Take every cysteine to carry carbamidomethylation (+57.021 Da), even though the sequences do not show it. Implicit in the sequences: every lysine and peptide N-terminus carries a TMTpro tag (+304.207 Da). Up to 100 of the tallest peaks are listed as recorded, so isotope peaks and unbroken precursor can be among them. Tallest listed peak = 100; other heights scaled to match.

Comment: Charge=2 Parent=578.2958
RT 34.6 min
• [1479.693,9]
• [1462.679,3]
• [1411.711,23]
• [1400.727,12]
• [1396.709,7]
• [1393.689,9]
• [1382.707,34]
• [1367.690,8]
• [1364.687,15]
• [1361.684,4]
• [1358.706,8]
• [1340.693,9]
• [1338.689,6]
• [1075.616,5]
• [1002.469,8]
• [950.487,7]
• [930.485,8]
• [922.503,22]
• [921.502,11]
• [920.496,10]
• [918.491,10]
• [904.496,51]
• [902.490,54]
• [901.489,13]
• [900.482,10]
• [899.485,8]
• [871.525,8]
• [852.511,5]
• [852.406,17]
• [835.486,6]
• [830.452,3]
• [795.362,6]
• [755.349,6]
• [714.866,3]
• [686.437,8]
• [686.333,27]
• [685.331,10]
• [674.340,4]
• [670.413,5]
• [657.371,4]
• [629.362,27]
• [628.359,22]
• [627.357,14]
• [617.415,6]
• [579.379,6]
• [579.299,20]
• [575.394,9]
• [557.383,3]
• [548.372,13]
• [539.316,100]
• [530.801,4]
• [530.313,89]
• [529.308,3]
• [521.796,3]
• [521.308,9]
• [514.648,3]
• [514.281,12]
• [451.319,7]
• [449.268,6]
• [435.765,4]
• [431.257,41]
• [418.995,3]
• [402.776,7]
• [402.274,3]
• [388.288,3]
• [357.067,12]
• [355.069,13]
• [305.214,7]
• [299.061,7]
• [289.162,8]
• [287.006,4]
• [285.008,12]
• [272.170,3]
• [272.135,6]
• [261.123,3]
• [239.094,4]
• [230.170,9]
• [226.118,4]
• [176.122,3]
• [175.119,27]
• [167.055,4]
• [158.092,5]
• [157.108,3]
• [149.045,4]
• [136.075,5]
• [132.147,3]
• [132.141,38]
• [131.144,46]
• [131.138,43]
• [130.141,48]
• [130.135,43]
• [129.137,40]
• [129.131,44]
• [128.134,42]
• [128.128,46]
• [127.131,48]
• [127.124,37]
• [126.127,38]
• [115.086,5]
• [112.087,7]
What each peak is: y1 +R = 175.119 | y2 +N = 289.162 | y5 +PQI = 627.357 | y1-H2O = 157.108 | y1-NH3 = 158.092 | y2-NH3 = 272.135 | b2-H3PO4 = 431.257 | prec-H3PO4²⁺ = 529.308 | immonium R-NH3 = 112.087 | cleaved tag = 305.214 | reporter = 126.127 | reporter = 127.124 | reporter = 127.131 | reporter = 128.128 | reporter = 128.134 | reporter = 129.131 | reporter = 129.137 | reporter = 130.135 | reporter = 130.141 | reporter = 131.138 | reporter = 131.144 | reporter = 132.141 | reporter = 132.147 | y1 iso1 = 176.122
Candidates, best first:
* GS[Phospho]PQINR (very strong)
Elemental formula: C39[13C]7H80N13[15N]2O17P; Theoretical neutral mass: 1154.5770 Da; Share of listed intensity explained: 41%; Source protein: Transmembrane and coiled-coil domains protein 1 (Tmcc1, Q69ZZ6); Position in protein: 133-139; Species: Mus musculus; Neutral mass: 1154.577 Da; Stretches of unproven order: G1-S2, P3-I5

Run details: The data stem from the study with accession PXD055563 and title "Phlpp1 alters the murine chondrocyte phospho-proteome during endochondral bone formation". The sample was taken from Mus musculus. Cell lysis in SDS/TEAB, S-trap trypsin digestion, TMTpro labelling, basic pH fractionation into 12 concatenated fractions; part analysed as total proteome, rest Fe-NTA phosphopeptide enriched; nanoLC C18 120 min gradient, Orbitrap Eclipse DDA. Peptides were generated by digestion with trypsin.